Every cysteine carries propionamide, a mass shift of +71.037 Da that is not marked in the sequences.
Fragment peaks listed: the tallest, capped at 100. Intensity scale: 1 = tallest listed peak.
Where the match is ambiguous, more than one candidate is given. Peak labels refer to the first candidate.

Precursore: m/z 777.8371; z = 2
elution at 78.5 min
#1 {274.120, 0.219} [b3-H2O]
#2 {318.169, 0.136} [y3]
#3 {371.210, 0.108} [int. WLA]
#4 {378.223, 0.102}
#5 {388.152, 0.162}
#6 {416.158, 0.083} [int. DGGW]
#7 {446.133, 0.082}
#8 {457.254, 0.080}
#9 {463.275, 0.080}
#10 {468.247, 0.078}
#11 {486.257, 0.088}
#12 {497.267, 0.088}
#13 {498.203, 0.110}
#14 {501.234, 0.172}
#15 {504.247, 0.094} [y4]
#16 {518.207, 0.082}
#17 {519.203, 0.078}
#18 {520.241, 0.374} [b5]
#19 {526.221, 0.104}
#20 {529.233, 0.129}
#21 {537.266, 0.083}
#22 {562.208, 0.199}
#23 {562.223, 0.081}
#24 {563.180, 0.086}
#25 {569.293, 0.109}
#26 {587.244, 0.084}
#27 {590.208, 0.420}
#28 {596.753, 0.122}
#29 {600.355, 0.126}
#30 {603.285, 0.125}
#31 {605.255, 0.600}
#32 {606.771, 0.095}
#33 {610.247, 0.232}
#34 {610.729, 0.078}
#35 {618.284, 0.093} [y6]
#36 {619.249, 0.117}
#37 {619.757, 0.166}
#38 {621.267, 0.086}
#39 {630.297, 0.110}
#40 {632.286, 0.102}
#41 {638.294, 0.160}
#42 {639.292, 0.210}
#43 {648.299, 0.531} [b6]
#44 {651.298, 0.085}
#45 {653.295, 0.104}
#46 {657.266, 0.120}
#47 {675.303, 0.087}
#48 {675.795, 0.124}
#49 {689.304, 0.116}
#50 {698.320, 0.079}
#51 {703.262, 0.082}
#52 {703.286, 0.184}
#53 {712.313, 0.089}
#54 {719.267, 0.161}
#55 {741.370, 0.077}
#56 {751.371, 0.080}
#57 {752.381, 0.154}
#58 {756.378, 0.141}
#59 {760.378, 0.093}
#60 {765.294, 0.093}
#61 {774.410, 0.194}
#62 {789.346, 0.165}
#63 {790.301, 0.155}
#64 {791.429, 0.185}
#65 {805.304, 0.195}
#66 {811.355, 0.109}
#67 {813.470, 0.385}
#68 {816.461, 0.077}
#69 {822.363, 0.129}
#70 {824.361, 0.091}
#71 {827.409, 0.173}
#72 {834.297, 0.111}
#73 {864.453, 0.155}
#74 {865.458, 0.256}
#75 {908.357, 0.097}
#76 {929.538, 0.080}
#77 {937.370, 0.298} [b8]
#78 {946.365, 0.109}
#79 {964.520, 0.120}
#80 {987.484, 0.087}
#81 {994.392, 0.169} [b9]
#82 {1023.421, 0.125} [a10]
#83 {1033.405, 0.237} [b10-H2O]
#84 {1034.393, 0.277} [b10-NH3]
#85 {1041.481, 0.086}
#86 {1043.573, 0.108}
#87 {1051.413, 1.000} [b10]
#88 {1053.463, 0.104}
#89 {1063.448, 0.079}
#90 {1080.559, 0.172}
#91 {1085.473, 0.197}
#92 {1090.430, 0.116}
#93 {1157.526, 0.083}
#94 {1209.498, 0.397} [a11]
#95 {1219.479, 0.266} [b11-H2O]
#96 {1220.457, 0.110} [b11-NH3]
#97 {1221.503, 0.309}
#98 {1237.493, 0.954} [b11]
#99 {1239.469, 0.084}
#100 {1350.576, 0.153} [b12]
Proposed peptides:
1. FSGLDQCDGGWLAD (99%)
Modified residues: only the fixed ones
Calculated mass: 1553.6457 Da
Matched intensity: 34%
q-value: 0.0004
From protein: Hyaluronan and proteoglycan link protein 2 (HAPLN2, Q9GZV7)
Residues: 284-297
Taxon: Homo sapiens
Termini: one end was not made by the enzyme
Residues the ladder does not order: F1-D5, C7-D8, A13-D14

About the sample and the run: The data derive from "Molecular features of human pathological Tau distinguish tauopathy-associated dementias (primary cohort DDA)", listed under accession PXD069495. The sample material stems from Homo sapiens. Sample details: material: cerebral cortex; clinical group: Alzheimer disease; extract: sarkosyl-insoluble fraction. Proteins were cut into peptides with trypsin. The measurements were made on timsTOF Pro.